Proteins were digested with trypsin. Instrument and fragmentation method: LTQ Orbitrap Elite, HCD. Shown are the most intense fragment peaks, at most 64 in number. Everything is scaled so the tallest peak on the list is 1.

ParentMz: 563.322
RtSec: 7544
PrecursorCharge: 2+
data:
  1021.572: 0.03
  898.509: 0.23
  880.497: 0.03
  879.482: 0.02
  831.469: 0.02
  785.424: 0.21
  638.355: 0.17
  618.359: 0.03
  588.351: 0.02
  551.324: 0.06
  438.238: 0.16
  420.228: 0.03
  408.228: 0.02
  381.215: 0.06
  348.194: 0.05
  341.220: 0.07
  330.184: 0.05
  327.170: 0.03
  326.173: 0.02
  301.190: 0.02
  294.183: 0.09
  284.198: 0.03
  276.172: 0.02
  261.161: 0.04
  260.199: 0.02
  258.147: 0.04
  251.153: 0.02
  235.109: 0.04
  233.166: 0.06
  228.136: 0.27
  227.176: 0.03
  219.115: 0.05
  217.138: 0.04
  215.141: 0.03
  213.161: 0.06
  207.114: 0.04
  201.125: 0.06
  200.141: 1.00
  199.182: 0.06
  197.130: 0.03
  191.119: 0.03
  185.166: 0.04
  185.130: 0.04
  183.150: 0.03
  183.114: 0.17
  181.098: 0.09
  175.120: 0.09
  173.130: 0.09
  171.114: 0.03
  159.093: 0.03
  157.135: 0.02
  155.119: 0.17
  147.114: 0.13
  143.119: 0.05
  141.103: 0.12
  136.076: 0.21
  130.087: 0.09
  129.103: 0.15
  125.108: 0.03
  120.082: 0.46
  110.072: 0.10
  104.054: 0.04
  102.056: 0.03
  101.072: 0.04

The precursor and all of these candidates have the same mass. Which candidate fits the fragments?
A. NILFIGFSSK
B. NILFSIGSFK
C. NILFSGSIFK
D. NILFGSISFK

Candidate B.

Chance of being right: 99%
Peak assignments:
y1: 147.114
y2: 294.183
y3: 381.215
y4: 438.238
y5: 551.324
y6: 638.355
y7: 785.424
y8: 898.509
b2: 228.136
b3: 341.220
y1-H2O: 129.103
y1-NH3: 130.087
y2-H2O: 276.172
y4-H2O: 420.228
y8-H2O: 880.497
a2: 200.141
internal IG-CO: 143.119
internal IG: 171.114
internal SI-CO: 173.130
internal SI-H2O: 183.114
internal IL-CO: 199.182
internal SI: 201.125
internal FS-CO: 207.114
internal IL: 227.176
internal LF-CO: 233.166
internal FS: 235.109
internal SIG: 258.147
internal LF: 261.161
internal LFS-H2O: 330.184
internal LFS: 348.194
immonium F: 120.082